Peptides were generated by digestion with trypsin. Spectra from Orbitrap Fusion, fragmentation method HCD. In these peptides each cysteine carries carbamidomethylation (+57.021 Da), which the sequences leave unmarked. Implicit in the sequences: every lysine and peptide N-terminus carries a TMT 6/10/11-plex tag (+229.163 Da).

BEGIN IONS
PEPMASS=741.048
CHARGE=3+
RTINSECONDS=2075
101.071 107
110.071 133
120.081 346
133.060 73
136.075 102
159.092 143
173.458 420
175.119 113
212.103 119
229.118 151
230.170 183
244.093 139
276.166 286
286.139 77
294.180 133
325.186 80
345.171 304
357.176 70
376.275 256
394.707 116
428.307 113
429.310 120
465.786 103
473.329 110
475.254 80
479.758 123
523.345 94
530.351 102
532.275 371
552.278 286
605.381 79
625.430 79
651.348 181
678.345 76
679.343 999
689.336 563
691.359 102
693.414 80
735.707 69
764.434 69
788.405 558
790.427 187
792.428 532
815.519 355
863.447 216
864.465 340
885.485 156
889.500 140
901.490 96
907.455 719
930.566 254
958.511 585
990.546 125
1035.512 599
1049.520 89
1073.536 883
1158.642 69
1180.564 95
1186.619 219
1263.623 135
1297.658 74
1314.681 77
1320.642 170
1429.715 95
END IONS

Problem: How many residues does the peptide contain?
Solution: 17 residues in total.

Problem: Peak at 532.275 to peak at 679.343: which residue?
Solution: Subtraction gives 147.068, which matches the residue mass of phenylalanine (F) (147.068).

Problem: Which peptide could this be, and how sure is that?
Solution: MNGFIDQIDGIVHFETR - very strong, 99%

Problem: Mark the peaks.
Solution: b4 at 679.34, y9 at 1073.54, b6 at 907.46, b7 at 1035.51, y8 at 958.51, y5 at 689.34, y6 at 788.41, b5 at 792.43, b3 at 532.28, imm(F) at 120.08, y5 2+ at 345.17, y4 at 552.28, y2 at 276.17, y10 at 1186.62, cleaved tag at 230.17, a4 at 651.35, b10 at 1320.64, ID internal at 229.12, DQ internal at 244.09, b9 at 1263.62, imm(H) at 110.07, y8 2+ at 479.76, y6 2+ at 394.71, y1 at 175.12, imm(Q) at 101.07, y7 at 901.49, y12 at 1429.72, b2 at 475.25, IDG internal at 286.14, y11 at 1314.68, y11-NH3 at 1297.66, IDQ internal at 357.18, a5 at 764.43

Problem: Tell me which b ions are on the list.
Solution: b2, b3, b4, b5, b6, b7, b9 and b10.

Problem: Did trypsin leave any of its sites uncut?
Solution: No site was missed.

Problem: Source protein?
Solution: COP9 signalosome complex subunit 4 (COPS4, Q9BT78), residues 348 to 364.

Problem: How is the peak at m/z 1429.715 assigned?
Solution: The ion y12 gives the peak at m/z 1429.715; it corresponds to the last 12 residues (DQIDGIVHFETR), charge 1+.